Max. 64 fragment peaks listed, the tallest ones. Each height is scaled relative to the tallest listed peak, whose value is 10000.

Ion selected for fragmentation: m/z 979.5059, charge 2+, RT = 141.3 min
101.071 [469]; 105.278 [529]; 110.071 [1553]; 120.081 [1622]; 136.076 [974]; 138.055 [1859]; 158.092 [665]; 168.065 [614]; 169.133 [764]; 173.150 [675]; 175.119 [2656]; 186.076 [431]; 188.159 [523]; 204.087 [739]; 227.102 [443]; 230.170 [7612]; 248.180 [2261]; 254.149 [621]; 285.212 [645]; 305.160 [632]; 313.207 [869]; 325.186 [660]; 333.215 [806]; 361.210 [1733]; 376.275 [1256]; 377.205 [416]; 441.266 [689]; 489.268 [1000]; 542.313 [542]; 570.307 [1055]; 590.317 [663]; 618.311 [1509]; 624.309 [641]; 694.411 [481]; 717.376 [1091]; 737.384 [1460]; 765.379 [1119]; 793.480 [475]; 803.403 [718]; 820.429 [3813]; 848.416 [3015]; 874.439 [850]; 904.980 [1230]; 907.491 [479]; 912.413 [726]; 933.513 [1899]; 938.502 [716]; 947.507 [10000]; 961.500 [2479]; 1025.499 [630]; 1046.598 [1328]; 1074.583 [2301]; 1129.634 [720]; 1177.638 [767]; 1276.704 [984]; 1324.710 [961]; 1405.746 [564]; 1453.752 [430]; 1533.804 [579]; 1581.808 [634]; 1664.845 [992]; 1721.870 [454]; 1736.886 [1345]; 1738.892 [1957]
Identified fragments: 947.51 is prec-64^2 | 230.17 is whole tag | 820.43 is y(8) | 848.42 is b(5)-64 | 175.12 is y(1) | 961.50 is b(6)-64 | 1074.58 is b(7)-64 | 933.51 is y(9) | 361.21 is b(1) | 120.08 is imm F | 618.31 is b(3) | 737.38 is a(4) | 1046.60 is y(10) | 765.38 is b(4) | 489.27 is b(2) | 1276.70 is y(12)-64 | 333.22 is a(1) | 912.41 is b(5) | 1129.63 is y(11)-64 | 803.40 is y(8)-17 | 158.09 is y(1)-17 | 590.32 is a(3) | 325.19 is internal PVGA | 624.31 is y(6) | 305.16 is y(2)-17 | 1025.50 is b(6) | 254.15 is internal PVG | 1533.80 is y(14)-64 | 1405.75 is y(13)-64 | 101.07 is imm Q
Putative peptide: [TMT6plex]-MQEFM[Oxidation]ILPVGASSFR
Certainty: 75%
Not ruled out: [TMT6plex]-M[Oxidation]QEFMILPVGASSFR, probability 25%

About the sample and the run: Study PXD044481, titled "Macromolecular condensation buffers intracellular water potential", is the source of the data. Sampled organism(s): Mus musculus. The sample: material: primary lung fibroblasts; tmt channels: control, hypoosmotic, hyperosmotic, low temperature, high temperature (duplicates) mixed in one run. The protease here was trypsin. Recorded with HCD fragmentation (instrument: Q Exactive).